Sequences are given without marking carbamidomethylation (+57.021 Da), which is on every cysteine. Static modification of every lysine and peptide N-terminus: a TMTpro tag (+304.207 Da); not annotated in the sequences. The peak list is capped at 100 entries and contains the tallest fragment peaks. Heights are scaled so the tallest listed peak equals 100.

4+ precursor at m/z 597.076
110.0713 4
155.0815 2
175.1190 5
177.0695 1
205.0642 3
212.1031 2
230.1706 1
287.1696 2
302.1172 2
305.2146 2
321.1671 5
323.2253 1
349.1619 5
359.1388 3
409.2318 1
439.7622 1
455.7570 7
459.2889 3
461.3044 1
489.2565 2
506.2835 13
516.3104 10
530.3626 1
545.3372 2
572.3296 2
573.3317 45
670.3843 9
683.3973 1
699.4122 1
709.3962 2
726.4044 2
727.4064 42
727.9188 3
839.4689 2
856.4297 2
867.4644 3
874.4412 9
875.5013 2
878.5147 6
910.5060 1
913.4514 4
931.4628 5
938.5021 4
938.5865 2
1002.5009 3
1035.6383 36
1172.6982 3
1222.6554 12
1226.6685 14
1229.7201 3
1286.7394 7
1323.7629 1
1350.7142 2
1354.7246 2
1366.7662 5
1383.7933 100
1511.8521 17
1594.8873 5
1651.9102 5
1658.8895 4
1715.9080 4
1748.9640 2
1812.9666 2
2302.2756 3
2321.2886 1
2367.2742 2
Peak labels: 175.1190 y1, 409.2318 y3, 506.2835 y4, 938.5865 y5, 1035.6383 y6, 1172.6982 y7, 1229.7201 y8, 1286.7394 y9, 1383.7933 y10, 727.9188 y11++, 1511.8521 y12, 1658.8895 y13, 1715.9080 y14, 1812.9666 y15, 459.2889 b2, 516.3104 b3, 573.3317 b4, 670.3843 b5, 727.4064 b6, 874.4412 b7, 931.4628 b8, 1002.5009 b9, 489.2565 y4-NH3, 1366.7662 y10-NH3, 1594.8873 y13-CH4SO, 1651.9102 y14-CH4SO, 1748.9640 y15-CH4SO, 709.3962 b6-H2O, 856.4297 b7-H2O, 867.4644 b8-CH4SO, 913.4514 b8-H2O, 938.5021 b9-CH4SO, 545.3372 a4, 699.4122 a6, 155.0815 internal GP, 177.0695 internal GM(+15.99)-CO, 205.0642 internal GM(+15.99), 212.1031 internal GGP, 302.1172 internal PGM(+15.99), 349.1619 internal PGGH, 359.1388 internal GPGM(+15.99), 530.3626 internal PK, 878.5147 internal PGGHPK, 110.0713 imm H, 305.2146 tag ion
Peptide matches: {"PGGGPGM(+15.99)GAPGGHPKPPHR": 0.99}
Modified residues: oxidation on M7
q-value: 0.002
Source protein: Splicing factor proline and glutamine rich (Sfpq, A0ABZ3NND6)
Location: 231-249
Protein's organism: Rattus norvegicus
Precursor neutral mass: 2384.275 Da
Order not shown by the fragments: P1-G2, P17-H18

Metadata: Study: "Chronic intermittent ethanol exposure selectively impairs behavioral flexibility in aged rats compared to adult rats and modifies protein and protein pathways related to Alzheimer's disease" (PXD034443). Derived from Rattus norvegicus. Conditions of this sample: material: hippocampus; time: aged (70 weeks old at start); tmt mix: ethanol gavage and water gavage rats; fraction: 9. The digesting enzyme was trypsin. The peptides were measured on Q Exactive HF.